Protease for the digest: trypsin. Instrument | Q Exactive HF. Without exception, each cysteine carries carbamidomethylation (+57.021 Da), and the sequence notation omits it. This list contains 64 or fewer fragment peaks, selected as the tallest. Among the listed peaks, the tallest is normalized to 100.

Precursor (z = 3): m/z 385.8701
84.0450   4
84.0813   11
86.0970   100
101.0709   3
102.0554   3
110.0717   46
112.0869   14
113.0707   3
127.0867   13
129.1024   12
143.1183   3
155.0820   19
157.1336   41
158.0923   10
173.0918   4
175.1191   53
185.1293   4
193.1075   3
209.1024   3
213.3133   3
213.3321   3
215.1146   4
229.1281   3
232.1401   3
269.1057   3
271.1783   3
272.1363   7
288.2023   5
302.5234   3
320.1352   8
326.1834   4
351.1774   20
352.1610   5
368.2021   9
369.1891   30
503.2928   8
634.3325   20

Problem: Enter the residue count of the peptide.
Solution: Length: 10 residues.

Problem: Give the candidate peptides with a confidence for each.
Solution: AIEAHMTNLR
Reliability: 99%

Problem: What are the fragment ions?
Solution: y1 at 175.12 | y2 at 288.20 | y4 at 503.29 | y5 at 634.33 | b2 at 185.13 | y1-NH3 at 158.09 | y2-NH3 at 271.18 | a2 at 157.13 | AH internal at 209.10 | HM internal at 269.11 | immonium E-H2O at 84.05 | immonium L/I at 86.10 | immonium E at 102.06 | immonium H at 110.07 | immonium R-NH3 at 112.09